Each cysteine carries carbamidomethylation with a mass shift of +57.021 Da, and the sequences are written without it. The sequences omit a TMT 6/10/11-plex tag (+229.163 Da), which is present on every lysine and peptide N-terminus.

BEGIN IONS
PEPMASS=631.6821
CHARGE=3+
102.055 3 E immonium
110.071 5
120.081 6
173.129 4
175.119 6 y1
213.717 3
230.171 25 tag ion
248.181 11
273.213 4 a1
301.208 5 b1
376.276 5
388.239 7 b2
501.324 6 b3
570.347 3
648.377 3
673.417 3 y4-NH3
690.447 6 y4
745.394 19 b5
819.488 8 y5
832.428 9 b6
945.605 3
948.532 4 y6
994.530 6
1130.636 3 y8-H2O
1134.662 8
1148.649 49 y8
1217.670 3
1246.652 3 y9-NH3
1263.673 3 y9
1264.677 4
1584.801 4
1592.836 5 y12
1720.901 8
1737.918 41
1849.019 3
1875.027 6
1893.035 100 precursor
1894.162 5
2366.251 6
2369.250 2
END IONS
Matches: {"ASLEN[Deamidated]SLEETKGR": 0.99}
PTMs: deamidation on N5
Monoisotopic mass: 1892.0257 Da
Mass error: -0.6 ppm
Explained intensity: 65%
Precursor neutral mass: 1892.024 Da
Residues whose order the peaks leave open: T10-G12

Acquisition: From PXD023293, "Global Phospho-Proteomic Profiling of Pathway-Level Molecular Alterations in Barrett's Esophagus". Sample organism: Homo sapiens. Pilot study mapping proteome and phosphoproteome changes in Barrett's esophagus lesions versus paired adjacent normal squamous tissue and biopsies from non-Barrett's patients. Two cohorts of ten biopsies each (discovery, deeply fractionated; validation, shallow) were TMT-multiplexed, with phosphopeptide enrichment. Experimental condition: material: esophageal biopsy; multiplexed: Barrett's esophagus, paired adjacent normal and non-Barrett's control biopsies. Proteolysis: trypsin. Acquired on Q Exactive HF-X. Processing: isotope clusters collapsed and converted to charge 1; other peaks left as measured.